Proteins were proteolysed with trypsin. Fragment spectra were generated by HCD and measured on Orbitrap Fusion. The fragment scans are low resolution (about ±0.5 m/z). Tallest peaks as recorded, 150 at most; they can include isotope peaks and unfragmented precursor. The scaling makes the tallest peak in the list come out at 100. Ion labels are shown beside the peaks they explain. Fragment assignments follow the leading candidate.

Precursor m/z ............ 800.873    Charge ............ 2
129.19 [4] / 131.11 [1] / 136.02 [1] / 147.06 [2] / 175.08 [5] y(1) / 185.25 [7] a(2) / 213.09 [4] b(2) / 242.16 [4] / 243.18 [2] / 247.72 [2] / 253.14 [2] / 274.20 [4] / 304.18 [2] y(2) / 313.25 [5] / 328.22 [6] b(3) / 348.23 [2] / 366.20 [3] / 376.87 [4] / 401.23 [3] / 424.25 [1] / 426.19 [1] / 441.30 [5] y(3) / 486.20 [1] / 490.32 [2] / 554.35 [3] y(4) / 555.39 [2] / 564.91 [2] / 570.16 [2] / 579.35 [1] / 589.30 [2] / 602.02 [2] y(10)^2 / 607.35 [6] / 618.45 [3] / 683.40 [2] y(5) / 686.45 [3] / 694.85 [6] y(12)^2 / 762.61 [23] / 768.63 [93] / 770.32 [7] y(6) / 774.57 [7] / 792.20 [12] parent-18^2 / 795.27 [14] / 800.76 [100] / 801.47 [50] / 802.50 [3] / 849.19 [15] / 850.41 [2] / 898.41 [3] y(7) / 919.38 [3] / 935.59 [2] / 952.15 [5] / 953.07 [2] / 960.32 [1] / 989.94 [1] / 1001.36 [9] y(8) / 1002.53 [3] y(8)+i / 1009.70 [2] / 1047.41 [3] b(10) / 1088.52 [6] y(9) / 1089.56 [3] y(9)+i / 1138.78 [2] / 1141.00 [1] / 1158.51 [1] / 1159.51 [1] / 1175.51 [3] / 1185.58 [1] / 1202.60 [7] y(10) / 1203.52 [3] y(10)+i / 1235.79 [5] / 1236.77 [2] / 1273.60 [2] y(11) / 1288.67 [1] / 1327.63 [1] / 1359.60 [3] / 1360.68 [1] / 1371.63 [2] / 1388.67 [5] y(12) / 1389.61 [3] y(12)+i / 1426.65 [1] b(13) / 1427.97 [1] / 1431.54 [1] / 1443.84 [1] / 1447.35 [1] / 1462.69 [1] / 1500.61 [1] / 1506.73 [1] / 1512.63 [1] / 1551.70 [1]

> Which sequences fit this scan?
VLDANSCQSELHER, 99%

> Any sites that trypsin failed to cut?
No.